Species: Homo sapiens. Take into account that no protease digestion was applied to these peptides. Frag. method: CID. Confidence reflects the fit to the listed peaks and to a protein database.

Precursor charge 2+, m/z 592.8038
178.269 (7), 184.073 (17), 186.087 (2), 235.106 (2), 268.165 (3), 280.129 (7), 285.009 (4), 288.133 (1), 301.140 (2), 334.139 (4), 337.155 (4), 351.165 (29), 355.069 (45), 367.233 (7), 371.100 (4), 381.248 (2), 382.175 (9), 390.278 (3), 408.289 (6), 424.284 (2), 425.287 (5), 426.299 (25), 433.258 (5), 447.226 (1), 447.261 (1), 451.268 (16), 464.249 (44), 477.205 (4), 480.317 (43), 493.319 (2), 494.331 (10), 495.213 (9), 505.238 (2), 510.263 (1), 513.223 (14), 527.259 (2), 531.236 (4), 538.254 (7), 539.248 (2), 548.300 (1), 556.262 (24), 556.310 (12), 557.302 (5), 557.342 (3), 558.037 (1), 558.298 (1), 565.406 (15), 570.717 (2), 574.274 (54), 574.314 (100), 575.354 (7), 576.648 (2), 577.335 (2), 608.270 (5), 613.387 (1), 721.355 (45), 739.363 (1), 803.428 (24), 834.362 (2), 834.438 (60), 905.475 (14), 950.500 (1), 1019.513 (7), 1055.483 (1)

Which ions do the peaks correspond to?
280.129 → y2
351.165 → y3
464.249 → y4
577.335 → y5
803.428 → y7
950.500 → y8
235.106 → b2
382.175 → b3
608.270 → b5
721.355 → b6
834.438 → b7
905.475 → b8
1019.513 → b9
334.139 → y3-NH3
447.226 → y4-NH3

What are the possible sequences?
AYFPELIANF
Estimated probability: 99%

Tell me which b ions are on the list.
b2, b3, b5, b6, b7, b8 and b9.

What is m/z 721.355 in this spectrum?
That's b6 at m/z 721.355, in other words the first 6 residues (AYFPEL), charge 1+.

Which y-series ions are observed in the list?
y2, y3, y4, y5, y7 and y8.